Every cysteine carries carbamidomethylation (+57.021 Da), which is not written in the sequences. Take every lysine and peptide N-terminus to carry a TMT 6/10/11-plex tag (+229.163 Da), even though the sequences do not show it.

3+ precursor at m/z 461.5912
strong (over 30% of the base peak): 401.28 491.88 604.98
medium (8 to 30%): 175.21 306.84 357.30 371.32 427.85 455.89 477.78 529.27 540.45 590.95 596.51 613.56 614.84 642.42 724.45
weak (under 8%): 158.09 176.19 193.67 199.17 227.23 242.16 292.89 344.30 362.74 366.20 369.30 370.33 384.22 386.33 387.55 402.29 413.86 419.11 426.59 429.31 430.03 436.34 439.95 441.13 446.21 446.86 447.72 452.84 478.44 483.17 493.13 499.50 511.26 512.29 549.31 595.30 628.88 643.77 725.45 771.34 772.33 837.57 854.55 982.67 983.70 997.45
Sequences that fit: {"RPEELQPER": 0.99}
Chemical formula: C56[13C]4H100N17[15N]O19 | Monoisotopic mass: 1381.7517 Da | Matched intensity: 63% | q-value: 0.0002 | Protein match: Nucleolar GTP-binding protein 1 (PAPYR_7675, A0ABQ8UF03) | Location: 294-302 | Stretches of unproven order: P2-E3
Fragment ions:
175.21,y1
193.67,b1^2
306.84,b3^2
371.32,b4^2
384.22,y3-NH3
401.28,y3
402.29,y3 isotope
427.85,b5^2
455.89,parent-H2O^3
491.88,b6^2
499.50,y8^2
512.29,y4-NH3
529.27,y4
540.45,b7^2
604.98,b8^2
642.42,y5
724.45,b4-NH3
725.45,b4-NH3 isotope
837.57,b5-NH3
854.55,b5
982.67,b6
983.70,b6 isotope

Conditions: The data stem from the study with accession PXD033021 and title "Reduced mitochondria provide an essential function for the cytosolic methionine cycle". This sample is of Paratrimastix pyriformis origin. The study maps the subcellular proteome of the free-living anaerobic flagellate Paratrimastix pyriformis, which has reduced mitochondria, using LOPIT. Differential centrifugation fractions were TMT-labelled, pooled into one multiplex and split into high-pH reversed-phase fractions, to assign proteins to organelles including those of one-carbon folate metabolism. Recorded for this sample: material: cells; tmt channels: differential centrifugation subcellular fractions (LOPIT). Proteins were subjected to digestion with trypsin. Peptides were fragmented with CID and the spectra were recorded on Orbitrap Fusion. Expect fragment mass errors of up to 0.5 m/z.